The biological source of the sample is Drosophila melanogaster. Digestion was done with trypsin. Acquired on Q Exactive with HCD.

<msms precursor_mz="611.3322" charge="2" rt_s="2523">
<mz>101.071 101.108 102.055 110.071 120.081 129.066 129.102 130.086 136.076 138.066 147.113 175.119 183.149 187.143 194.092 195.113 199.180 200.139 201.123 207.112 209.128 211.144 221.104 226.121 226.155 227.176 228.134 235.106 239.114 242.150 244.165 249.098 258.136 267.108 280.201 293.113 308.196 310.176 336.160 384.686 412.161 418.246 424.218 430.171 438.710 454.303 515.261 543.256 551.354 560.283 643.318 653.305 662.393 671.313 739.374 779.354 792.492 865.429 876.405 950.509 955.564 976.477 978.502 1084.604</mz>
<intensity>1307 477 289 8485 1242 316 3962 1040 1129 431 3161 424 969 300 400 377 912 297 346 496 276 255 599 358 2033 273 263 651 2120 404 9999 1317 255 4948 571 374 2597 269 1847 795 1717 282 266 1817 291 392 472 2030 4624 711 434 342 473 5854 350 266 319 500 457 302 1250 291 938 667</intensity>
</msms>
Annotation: 147.113 = y1 +K, 244.165 = y2 +P, 454.303 = y4 +PI, 551.354 = y5 +P, 792.492 = y7 +IQ, 955.564 = y8 +Y, 1084.604 = y9 +E, 267.108 = b2 +HE, 430.171 = b3 +Y, 543.256 = b4 +I, 671.313 = b5 +Q, 336.160 = b5++, 384.686 = b6++ +P, 978.502 = b8 +PI, 129.102 = y1-H2O, 130.086 = y1-NH3, 226.155 = y2-H2O, 662.393 = y6-NH3, 249.098 = b2-H2O, 412.161 = b3-H2O, 653.305 = b5-H2O, 239.114 = a2, 515.261 = a4, 643.318 = a5, 950.509 = a8, 183.149 = internal PI-CO, 195.113 = internal PP, 211.144 = internal PI, 242.150 = internal IQ, 293.113 = internal EY, 308.196 = internal PPI, 101.071 = imm(Q), 101.108 = imm(K), 102.055 = imm(E), 110.071 = imm(H), 136.076 = imm(Y)
ID: HEYIQPPIPK
Chance of being right: 99%
PTMs: none
Monoisotopic mass: 1220.6554 Da
Precursor error: -4.5 ppm
Share of listed intensity explained: 85%
Bond coverage: 8 of 9
Stretches of unproven order: P7-I8